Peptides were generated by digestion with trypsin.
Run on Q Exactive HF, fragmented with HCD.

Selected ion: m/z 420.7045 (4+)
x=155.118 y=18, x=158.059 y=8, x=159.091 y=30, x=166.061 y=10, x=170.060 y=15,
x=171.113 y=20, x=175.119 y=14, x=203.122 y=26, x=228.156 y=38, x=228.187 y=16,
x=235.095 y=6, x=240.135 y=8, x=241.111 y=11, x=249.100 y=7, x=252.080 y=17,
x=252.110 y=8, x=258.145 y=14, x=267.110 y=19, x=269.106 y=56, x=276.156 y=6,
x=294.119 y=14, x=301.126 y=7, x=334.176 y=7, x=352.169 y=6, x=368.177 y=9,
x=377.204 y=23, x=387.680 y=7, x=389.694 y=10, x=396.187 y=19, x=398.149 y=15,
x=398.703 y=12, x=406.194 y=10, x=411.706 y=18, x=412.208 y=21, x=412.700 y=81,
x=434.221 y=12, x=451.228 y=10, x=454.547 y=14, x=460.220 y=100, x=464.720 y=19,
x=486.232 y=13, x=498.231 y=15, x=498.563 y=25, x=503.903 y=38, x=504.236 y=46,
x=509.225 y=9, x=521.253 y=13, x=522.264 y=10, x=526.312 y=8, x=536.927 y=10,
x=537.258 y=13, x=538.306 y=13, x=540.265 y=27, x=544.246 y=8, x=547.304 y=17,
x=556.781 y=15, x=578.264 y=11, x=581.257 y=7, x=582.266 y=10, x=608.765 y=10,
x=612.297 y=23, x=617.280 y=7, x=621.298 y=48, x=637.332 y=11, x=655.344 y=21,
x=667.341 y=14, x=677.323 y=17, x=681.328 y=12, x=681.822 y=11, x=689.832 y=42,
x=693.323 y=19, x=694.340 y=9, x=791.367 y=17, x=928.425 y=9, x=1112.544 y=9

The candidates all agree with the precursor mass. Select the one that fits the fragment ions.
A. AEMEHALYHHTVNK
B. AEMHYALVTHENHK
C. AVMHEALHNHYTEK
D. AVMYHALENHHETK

Answer: C

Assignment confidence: very high, 99%
Explained peaks: b2+ at 171.113 | y2-H2O+ at 258.145 | y2+ at 276.156 | int VMH at 368.177 | y3+ at 377.204 | y6-NH3++ at 387.680 | y6++ at 396.187 | int MHE at 398.149 | int HEAL at 451.228 | y11+++ at 460.220 | y7++ at 464.720 | y12+++ at 503.903 | y12+++ 13C at 504.236 | y8++ at 521.253 | y4-H2O+ at 522.264 | y13+++ at 536.927 | y13+++ 13C at 537.258 | y4+ at 540.265 | y9++ at 556.781 | y10-H2O++ at 612.297 | y10++ at 621.298 | y5+ at 677.323 | y11++ at 689.832 | y6+ at 791.367 | y7+ at 928.425 | y9+ at 1112.544